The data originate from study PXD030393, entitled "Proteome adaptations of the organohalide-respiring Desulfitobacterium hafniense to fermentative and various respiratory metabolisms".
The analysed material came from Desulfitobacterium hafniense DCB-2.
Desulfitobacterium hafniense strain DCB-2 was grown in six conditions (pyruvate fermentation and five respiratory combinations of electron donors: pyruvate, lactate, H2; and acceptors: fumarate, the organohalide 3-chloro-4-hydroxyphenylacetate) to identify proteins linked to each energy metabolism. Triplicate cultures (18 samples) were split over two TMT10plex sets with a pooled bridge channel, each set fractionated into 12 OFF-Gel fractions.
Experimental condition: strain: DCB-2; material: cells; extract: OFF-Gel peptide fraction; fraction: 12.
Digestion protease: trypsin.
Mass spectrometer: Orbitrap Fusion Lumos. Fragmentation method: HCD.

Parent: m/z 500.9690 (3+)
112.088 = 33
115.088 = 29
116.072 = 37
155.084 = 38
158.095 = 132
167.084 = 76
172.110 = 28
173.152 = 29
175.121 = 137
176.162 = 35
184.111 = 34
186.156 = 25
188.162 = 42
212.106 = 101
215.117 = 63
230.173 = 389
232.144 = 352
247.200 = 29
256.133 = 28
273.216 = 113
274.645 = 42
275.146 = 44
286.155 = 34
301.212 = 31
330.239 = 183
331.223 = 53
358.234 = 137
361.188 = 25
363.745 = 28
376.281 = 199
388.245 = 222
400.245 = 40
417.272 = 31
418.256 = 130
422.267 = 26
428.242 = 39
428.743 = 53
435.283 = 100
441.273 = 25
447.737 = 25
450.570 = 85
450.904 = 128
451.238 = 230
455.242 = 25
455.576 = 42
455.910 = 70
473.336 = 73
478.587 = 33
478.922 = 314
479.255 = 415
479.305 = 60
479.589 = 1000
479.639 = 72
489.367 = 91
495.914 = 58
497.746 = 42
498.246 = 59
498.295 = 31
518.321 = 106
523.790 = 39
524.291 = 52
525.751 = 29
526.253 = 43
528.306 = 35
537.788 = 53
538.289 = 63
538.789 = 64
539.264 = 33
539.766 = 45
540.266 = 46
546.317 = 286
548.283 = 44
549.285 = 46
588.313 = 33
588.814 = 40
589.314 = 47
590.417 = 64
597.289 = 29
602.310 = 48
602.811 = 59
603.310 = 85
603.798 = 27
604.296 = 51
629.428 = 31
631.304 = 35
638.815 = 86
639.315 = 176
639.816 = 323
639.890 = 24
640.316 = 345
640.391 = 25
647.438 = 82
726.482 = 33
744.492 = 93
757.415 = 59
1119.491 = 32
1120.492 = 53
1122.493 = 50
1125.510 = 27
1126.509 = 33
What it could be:
1) (tmt)-TSQPNPGTLK(tmt) (0.90)
Molecular formula: C60[13C]8H115N15[15N]2O20
Intensity explained: 19%
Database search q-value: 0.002
Observed mass: 1499.885 Da
Residues whose order the peaks leave open: P4-N5
Fragment annotation: whole tag 230.173, b1 331.223, y5-H2O^2 363.745, y1 376.281, b2-H2O 400.245, b2 418.256, y2 489.367, a3 518.321, b3-H2O 528.306, b3 546.317, y3 590.417, y4-H2O 629.428, y4 647.438, y5-H2O 726.482, y5 744.492, b5 757.415